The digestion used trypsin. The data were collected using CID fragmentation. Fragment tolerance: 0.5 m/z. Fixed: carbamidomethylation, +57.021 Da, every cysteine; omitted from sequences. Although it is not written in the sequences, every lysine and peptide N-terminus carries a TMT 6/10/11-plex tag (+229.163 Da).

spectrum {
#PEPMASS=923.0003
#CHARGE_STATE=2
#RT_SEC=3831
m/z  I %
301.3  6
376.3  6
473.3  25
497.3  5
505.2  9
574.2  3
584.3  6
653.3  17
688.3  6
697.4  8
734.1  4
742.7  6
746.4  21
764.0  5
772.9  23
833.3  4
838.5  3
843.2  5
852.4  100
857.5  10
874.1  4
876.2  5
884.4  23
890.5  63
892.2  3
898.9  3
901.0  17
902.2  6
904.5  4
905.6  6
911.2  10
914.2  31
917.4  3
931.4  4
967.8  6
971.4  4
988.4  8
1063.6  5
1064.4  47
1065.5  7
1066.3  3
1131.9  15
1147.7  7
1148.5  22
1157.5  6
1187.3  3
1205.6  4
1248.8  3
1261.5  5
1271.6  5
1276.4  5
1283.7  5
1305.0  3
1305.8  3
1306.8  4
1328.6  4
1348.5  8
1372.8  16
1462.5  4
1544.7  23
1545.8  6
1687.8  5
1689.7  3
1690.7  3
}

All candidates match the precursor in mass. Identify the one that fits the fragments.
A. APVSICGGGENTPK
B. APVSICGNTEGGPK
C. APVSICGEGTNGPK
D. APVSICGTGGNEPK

A, peptide APVSICGGGENTPK. b and y ions that find a matching peak: 22 for A, 16 for B, 16 for C and 16 for D.

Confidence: 0.99
Ion assignments: 914.2 precursor-H2O²⁺ | 473.3 y2 | 1544.7 y13 | 772.9 y13²⁺ | 1148.5 y9 | 1372.8 b12 | 857.5 b6 | 988.4 y8 | 697.4 b5 | 1348.5 y11 | 1545.8 y13 isotope | 688.3 y4 | 376.3 y1 | 584.3 b4 | 1157.5 b10 | 1271.6 b11 | 497.3 b3 | 1261.5 y10 | 931.4 y7 | 574.2 y3